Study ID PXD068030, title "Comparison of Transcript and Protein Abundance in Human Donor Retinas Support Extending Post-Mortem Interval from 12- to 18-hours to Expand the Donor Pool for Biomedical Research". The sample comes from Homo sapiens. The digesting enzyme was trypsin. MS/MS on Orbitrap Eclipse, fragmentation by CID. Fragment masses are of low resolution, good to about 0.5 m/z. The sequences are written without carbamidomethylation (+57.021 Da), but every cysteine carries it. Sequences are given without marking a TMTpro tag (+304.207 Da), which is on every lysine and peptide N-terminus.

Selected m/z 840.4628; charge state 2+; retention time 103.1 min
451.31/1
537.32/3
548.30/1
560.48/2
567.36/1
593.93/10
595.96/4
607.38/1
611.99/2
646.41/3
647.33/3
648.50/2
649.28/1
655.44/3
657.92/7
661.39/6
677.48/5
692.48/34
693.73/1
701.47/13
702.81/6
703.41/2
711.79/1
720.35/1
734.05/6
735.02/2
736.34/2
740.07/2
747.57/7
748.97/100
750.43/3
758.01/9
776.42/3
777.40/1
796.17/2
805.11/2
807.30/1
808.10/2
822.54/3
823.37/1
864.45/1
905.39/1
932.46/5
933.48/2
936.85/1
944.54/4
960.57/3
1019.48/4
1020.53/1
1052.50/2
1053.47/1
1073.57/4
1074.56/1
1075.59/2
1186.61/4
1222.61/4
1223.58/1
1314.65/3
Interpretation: DGALSPVELQSLF
Match confidence: probable, 90%
Also possible: -
Calculated monoisotopic mass: 1678.9102 Da; Mass error: +0.5 ppm; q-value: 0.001; From protein: Mitochondrial Rho GTPase 2 (RHOT2, Q8IXI1); Observed mass: 1678.911 Da; Specificity: one end was not made by the enzyme
Explained peaks:
b4	661.39
y6	736.34
y8	932.46
y8 13C	933.48
b7	944.54
y9	1019.48
y9 13C	1020.53
b8	1073.57
b8 13C	1074.56
b10	1314.65